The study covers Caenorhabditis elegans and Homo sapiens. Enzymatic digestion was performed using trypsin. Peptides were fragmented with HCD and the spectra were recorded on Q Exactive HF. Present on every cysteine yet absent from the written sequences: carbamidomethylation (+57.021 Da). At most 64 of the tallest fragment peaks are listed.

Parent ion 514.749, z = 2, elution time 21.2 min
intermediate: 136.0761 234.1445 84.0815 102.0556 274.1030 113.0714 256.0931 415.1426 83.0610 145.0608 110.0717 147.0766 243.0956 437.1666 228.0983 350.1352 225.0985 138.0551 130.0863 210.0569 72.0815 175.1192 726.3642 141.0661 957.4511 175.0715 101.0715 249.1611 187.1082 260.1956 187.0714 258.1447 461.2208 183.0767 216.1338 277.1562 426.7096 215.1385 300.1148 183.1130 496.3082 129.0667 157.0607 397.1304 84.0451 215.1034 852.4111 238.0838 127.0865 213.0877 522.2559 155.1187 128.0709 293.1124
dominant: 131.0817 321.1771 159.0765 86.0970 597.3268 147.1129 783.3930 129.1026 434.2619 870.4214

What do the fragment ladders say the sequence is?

The neutral mass is 1027.483 Da for the 2+ precursor at m/z 514.749.

Reading the y ions from the C-terminus, with water plus a proton (19.018) as the start:
y1 147.1129: +128.0951 = K
y2 234.1445: +87.0316 = S
y3 321.1771: +87.0326 = S
y4 434.2619: +113.0848 = L/I
y5 597.3268: +163.0649 = Y
y6 726.3642: +129.0374 = E
y7 783.3930: +57.0288 = G
y8 870.4214: +87.0284 = S
y9 957.4511: +87.0297 = S
Last y -> MH+ (whole peptide): 71.04 = A

The assignment is ASSGEYISSK, and calculation gives its mass as 1027.482 Da. The steps do not tell L from I, so the letters chosen there are not shown by the ladders.

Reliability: 99%
Annotated peaks:
| m/z | ion |
|---|---|
| 131.0817 | a2 |
| 321.1771 | y3 |
| 159.0765 | b2 |
| 86.0970 | immonium L/I |
| 597.3268 | y5 |
| 147.1129 | y1 |
| 783.3930 | y7 |
| 129.1026 | y1-H2O |
| 434.2619 | y4 |
| 870.4214 | y8 |
| 136.0761 | immonium Y |
| 234.1445 | y2 |
| 84.0815 | immonium K-NH3 |
| 102.0556 | immonium E |
| 274.1030 | SGE internal |
| 256.0931 | SGE-H2O internal |
| 145.0608 | SG internal |
| 147.0766 | SS-CO internal |
| 437.1666 | SGEY internal |
| 228.0983 | b3-H2O |
| 350.1352 | GEY internal |
| 130.0863 | y1-NH3 |
| 726.3642 | y6 |
| 141.0661 | b2-H2O |
| 957.4511 | y9 |
| 175.0715 | SS internal |
| 249.1611 | YI-CO internal |
| 187.0714 | GE internal |
| 216.1338 | y2-H2O |
| 277.1562 | YI internal |
| 426.7096 | y8-H2O^2 |
| 157.0607 | SS-H2O internal |
| 84.0451 | immonium E-H2O |
| 852.4111 | y8-H2O |
| 293.1124 | EY internal |